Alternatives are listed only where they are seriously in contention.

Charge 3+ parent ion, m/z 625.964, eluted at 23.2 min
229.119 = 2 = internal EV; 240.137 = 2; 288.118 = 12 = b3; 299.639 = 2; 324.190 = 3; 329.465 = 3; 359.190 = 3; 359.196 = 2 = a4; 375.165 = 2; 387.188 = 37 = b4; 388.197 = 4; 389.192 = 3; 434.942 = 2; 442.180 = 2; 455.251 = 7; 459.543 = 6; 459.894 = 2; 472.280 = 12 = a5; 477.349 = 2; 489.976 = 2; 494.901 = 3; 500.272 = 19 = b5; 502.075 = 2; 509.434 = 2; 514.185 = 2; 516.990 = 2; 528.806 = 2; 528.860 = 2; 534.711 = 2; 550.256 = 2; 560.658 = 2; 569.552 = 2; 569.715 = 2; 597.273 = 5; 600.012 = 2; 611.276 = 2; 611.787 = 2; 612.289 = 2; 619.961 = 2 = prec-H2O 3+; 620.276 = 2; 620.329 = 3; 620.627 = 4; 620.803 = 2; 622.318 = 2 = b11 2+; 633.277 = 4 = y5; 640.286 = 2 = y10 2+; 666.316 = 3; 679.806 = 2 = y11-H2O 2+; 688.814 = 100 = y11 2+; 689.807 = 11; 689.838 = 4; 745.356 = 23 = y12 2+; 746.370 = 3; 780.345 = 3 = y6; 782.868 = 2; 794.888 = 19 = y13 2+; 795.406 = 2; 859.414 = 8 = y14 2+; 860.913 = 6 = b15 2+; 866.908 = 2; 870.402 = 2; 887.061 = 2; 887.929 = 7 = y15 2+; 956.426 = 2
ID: TGEVIPPMRDFPDQHH [high, 99%]
Formula: C82H122N24O25S; Bond coverage: 9 of 15; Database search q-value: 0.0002; Protein match: NADH dehydrogenase [ubiquinone] 1 beta subcomplex subunit 6 (Ndufb6, Q3UIU2); Residues: 113-128; Order not shown by the fragments: P7-D10, P12-H15

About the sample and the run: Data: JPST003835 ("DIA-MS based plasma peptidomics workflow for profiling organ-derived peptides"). The sample derives from Mus musculus. Recorded for this sample: material: kidney; extract: endogenous peptide extract. The experiment did not involve protease digestion of the sample. Instrument: timsTOF HT.